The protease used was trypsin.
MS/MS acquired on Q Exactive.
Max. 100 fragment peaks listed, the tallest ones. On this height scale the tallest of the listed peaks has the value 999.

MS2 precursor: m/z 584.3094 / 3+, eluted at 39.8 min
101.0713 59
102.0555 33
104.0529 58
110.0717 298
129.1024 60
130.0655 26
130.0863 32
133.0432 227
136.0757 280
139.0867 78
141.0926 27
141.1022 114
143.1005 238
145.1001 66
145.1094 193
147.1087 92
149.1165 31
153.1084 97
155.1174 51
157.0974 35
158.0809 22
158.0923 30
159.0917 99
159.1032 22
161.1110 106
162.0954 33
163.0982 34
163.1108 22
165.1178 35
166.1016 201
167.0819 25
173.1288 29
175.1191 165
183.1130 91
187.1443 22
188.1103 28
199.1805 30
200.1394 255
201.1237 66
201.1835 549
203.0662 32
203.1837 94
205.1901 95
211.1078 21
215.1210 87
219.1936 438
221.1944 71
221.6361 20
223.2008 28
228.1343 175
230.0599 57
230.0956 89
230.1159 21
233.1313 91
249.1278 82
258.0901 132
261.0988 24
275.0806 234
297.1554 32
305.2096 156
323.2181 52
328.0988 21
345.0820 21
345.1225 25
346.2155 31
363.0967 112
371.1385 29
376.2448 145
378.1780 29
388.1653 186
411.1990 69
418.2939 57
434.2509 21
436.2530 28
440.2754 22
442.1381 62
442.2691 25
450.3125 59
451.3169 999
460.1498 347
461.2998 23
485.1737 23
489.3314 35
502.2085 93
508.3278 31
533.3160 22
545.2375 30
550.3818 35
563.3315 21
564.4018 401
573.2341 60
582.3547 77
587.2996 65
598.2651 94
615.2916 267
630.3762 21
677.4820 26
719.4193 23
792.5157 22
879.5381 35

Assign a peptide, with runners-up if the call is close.
1. NLC[+57.0215]NLPC[+57.0215]SDLLK[+304.2054] | very strong

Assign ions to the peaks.
y1 451.3169
y2 564.4018
y3 677.4820
y4 792.5157
y5 879.5381
y5^2+ 440.2754
b2 228.1343
b3 388.1653
b4 502.2085
b5 615.2916
b2-17 211.1078
b3-17 371.1385
b5-17 598.2651
a2 200.1394
a5 587.2996
int. PC[+57.0215]S 345.1225
int. C[+57.0215]SD 363.0967
int. PC[+57.0215]SD 460.1498
int. PC[+57.0215]SDL 573.2341
Imm-C(cam) 133.0432

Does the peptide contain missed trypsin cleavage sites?
None present.

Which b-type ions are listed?
b2, b3, b4 and b5.

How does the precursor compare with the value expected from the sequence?
Calc. m/z 584.3093, error +0.2 ppm.